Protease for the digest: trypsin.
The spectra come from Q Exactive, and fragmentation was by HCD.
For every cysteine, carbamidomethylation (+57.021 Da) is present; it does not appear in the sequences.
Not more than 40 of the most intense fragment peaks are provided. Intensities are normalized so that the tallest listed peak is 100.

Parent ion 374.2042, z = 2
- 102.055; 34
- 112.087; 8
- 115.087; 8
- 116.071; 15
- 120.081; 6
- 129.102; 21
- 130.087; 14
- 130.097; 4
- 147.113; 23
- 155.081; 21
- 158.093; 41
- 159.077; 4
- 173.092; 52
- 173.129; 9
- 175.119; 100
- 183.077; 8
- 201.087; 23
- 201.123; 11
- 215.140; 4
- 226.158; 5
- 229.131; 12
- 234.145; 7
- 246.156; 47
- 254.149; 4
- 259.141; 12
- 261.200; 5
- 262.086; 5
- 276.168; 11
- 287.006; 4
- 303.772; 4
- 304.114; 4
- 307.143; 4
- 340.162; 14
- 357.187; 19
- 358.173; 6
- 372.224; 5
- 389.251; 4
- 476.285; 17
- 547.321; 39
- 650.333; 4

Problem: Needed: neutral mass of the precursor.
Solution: The calculation (m/z − 1.00728) × 2 returns 746.394 Da.

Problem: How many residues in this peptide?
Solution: A total of 7 residues.

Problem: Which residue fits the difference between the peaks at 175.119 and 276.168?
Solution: The peaks are 101.049 apart, matching threonine (T) with residue mass 101.048.

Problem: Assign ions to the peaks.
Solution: 175.119 -> y1, 173.092 -> a2, 158.093 -> y1-NH3, 547.321 -> y5, 102.055 -> immonium E, 201.087 -> b2, 476.285 -> y4, 259.141 -> y2-NH3, 276.168 -> y2, 201.123 -> internal SL, 173.129 -> internal SL-CO, 112.087 -> immonium R-NH3, 183.077 -> b2-H2O, 372.224 -> y3-NH3, 389.251 -> y3, 159.077 -> internal AS, 215.140 -> internal LT

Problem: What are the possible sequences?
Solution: AEASLTR
How sure: firm, 99%

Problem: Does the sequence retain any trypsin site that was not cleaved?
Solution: It has none.

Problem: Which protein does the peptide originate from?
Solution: SUMO-activating enzyme subunit 1 (CG12276, A0ANV7), residues 95 to 101 (other genes whose proteins hold it: 1).

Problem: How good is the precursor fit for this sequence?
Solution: By calculation the m/z is 374.2034, which means an error of +2.1 ppm.

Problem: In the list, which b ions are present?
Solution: b2.